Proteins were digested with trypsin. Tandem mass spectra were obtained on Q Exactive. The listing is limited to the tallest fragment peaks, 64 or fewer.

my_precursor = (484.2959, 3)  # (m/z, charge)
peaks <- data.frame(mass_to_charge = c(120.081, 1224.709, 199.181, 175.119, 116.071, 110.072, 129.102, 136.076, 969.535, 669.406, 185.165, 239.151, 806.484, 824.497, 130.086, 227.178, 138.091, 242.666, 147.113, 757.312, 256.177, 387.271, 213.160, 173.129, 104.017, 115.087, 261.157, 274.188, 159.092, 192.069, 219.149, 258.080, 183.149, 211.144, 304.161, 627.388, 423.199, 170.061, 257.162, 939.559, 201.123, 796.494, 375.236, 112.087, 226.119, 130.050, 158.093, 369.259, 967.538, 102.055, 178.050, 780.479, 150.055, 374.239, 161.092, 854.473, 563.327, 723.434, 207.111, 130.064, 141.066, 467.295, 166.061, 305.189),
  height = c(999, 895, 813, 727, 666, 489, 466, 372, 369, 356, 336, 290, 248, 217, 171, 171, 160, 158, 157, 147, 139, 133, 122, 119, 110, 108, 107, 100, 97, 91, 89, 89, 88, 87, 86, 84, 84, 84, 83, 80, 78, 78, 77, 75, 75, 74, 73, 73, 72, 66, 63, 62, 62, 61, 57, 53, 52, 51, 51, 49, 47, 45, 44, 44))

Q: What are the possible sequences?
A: {"ILVRPSGTE(+14.02)PLVR": 0.90}

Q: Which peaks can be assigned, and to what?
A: imm(R-NH3) at 112.087; y1-NH3 at 158.093; y1 at 175.119; internal PL-CO at 183.149; internal LV-CO at 185.165; a2 at 199.181; internal PL at 211.144; internal LV at 213.160; b2 at 227.178; y4++ at 242.666; y2-H2O at 256.177; y2-NH3 at 257.162; y2 at 274.188; y5-H2O++ at 305.189; y3-H2O at 369.259; y3 at 387.271; y4-NH3 at 467.295; y10++ at 563.327; y5 at 627.388; y12++ at 669.406; b8-H2O at 806.484; b8 at 824.497; y8-H2O at 854.473; a9 at 939.559; b9 at 967.538; y9 at 969.535; y11 at 1224.709

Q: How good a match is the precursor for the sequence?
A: The deviation from the calculated m/z of 484.2962 is -0.6 ppm.

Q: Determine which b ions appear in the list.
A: b2, b8 and b9.

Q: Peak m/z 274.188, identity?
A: The peak at m/z 274.188 is assigned to y2, which represents the last 2 residues (VR), charge 1+.

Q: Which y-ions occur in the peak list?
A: y1, y2, y3, y4, y5, y9, y10, y11 and y12.